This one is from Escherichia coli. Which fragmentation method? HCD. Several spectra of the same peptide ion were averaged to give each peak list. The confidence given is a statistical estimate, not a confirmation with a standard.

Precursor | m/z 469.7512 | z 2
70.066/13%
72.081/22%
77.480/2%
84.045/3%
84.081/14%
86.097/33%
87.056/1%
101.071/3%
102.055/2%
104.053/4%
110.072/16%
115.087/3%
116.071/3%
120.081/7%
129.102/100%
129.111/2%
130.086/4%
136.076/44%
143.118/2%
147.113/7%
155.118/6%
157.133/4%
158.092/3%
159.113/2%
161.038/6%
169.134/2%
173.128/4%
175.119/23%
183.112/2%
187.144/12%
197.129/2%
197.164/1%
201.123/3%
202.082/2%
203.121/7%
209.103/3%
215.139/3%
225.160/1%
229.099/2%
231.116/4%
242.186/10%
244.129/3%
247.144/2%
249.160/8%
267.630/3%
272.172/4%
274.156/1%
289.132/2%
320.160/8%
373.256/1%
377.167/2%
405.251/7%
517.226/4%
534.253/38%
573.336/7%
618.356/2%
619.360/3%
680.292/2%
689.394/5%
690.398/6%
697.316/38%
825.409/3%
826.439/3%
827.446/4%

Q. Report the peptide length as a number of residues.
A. It contains 7 residues.

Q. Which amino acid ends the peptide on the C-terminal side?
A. R = arginine.

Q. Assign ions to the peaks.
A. 175.119 is y1, 534.253 is y4, 267.630 is y4^2, 697.316 is y5, 825.409 is y6, 242.186 is b2, 405.251 is b3, 158.092 is y1-NH3, 289.132 is y2-NH3, 517.226 is y4-NH3, 680.292 is y5-NH3, 225.160 is b2-NH3, 229.099 is int PM, 70.066 is imm. P, 84.081 is imm. K-NH3, 86.097 is imm. L/I, 104.053 is imm. M, 129.111 is imm. R, 136.076 is imm. Y

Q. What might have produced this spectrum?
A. LKYPMMR (very high)